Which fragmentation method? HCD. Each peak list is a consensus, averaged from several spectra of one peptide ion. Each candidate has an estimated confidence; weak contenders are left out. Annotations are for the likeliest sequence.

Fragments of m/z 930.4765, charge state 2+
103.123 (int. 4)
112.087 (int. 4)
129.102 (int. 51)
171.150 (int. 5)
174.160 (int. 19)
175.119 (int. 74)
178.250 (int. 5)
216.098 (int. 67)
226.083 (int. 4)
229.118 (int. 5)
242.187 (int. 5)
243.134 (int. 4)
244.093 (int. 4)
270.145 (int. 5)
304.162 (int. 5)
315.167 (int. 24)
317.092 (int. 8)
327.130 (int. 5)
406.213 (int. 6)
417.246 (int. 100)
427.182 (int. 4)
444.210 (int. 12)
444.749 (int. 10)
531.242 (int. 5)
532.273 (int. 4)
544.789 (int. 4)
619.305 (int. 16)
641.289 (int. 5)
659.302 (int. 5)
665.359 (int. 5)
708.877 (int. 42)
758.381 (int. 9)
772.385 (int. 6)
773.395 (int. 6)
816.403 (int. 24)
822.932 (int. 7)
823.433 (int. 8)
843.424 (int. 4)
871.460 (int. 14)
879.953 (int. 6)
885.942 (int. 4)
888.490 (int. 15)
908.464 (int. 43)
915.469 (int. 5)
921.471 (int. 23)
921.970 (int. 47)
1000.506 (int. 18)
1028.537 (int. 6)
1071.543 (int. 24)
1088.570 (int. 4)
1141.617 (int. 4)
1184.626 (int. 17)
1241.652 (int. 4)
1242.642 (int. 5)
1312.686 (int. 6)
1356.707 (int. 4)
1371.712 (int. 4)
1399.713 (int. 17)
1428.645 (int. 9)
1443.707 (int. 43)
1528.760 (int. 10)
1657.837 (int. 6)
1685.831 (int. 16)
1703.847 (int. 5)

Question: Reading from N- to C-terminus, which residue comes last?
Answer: Arginine, symbol R.

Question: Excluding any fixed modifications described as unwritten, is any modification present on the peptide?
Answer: No, nothing to report.

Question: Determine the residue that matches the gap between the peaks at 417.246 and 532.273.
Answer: Here the gap is 115.027, a match for aspartate (D) with its residue mass of 115.027.

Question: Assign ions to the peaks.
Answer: 112.09 = Imm-R-17; 175.12 = y1; 216.10 = b2; 229.12 = int VE; 243.13 = int EI; 304.16 = y2; 315.17 = b3; 417.25 = y3; 427.18 = b4-17; 444.21 = b4; 531.24 = b5; 532.27 = y4; 544.79 = y9(2+); 619.31 = y5; 641.29 = b6-18; 659.30 = b6; 665.36 = y11(2+); 708.88 = y12(2+); 758.38 = y6-17; 772.39 = b7; 773.40 = y13(2+); 822.93 = y14(2+); 823.43 = y14(2+) isotope; 843.42 = b8; 871.46 = y7-17; 879.95 = y15(2+); 888.49 = y7; 921.47 = parent-18(2+); 921.97 = parent-17(2+); 1000.51 = y8-17; 1071.54 = y9-17; 1088.57 = y9; 1184.63 = y10-17; 1241.65 = b11; 1242.64 = b11 isotope; 1312.69 = y11-17; 1399.71 = y12-17; 1443.71 = b13; 1528.76 = y13-17; 1657.84 = a15; 1685.83 = b15

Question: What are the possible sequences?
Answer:
- TNVESQLAEIRSDLER (99%)

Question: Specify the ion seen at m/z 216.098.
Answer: Assignment for m/z 216.098: b2, i.e. the first 2 residues (TN), charge 1+.

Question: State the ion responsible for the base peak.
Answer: That peak, m/z 417.246, is y3: the last 3 residues (LER), charge 1+.